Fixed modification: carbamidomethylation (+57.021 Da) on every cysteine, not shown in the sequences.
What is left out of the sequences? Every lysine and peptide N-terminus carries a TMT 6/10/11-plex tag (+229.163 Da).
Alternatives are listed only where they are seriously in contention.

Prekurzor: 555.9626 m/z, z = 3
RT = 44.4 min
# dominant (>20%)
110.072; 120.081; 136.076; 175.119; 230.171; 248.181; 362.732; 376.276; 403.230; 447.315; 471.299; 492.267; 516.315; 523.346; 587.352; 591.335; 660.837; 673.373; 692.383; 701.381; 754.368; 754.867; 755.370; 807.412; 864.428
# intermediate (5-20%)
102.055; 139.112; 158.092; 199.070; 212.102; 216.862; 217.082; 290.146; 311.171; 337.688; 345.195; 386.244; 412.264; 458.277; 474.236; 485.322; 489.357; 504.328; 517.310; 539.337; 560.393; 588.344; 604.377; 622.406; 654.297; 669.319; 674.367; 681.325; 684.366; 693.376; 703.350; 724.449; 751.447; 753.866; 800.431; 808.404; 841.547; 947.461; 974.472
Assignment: FDVTDGTNALIDR - 98%
Formula: C69[13C]4H117N18[15N]O25
Error: +5.2 ppm
Backbone bonds with an ion: 10 of 12
Order taken from the database: F1-D2, T7-N8
Annotation: imm. F 120.081; y1-NH3 158.092; y1 175.119; internal TD-H2O 199.070; internal TD 217.082; intact tag 230.171; y2 290.146; y3 403.230; b2 492.267; y4 516.315; y5 587.352; b3 591.335; b4-H2O 674.367; y6-NH3 684.366; b4 692.383; b5 807.412; b6 864.428; b7-H2O 947.461

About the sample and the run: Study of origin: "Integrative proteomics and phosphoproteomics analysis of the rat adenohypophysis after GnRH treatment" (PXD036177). Source species: Rattus norvegicus. Proteolytic enzyme: trypsin. Spectra from Q Exactive HF, fragmentation method HCD.